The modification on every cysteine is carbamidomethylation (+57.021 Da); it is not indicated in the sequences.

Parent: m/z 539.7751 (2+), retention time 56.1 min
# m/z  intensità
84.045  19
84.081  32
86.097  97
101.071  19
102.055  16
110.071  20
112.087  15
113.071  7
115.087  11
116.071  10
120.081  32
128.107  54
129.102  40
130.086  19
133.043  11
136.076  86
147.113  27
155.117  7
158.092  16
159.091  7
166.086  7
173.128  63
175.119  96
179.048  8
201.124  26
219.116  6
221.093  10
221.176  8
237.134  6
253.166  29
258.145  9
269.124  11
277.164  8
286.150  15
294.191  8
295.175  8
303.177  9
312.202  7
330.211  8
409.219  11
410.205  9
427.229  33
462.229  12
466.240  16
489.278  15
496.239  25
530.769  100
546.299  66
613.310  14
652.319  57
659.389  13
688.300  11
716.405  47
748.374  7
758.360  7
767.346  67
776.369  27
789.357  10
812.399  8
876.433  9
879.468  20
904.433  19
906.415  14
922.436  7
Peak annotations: y1 175.119; y2 303.177; y3 466.240; y4 652.319; y5 767.346; y6++ 462.229; b2 312.202; b3 427.229; b4 613.310; b5 776.369; b6 904.433; y1-NH3 158.092; y2-NH3 286.150; y6-NH3 906.415; b2-H2O 294.191; b2-NH3 295.175; b3-H2O 409.219; b3-NH3 410.205; b5-H2O 758.360; a1 128.107; a5 748.374; a6 876.433; precursor-H2O++ 530.769; imm Q-NH3 84.045; imm L/I 86.097; imm Q 101.071; imm R-NH3 112.087; imm Y 136.076; imm W 159.091
Interpretation: (+42.01)-IRDWYQR
Confidence: 0.90
Mods: acetylation on the N-terminus | Share of listed intensity explained: 57% | Backbone bonds with an ion: 6 of 6 | Precursor neutral mass: 1077.536 Da | Order not shown by the fragments: none

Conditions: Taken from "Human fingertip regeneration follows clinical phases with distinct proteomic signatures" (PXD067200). The specimen is from Homo sapiens. The peptides come from proteins digested with trypsin. These spectra were measured on Q Exactive HF.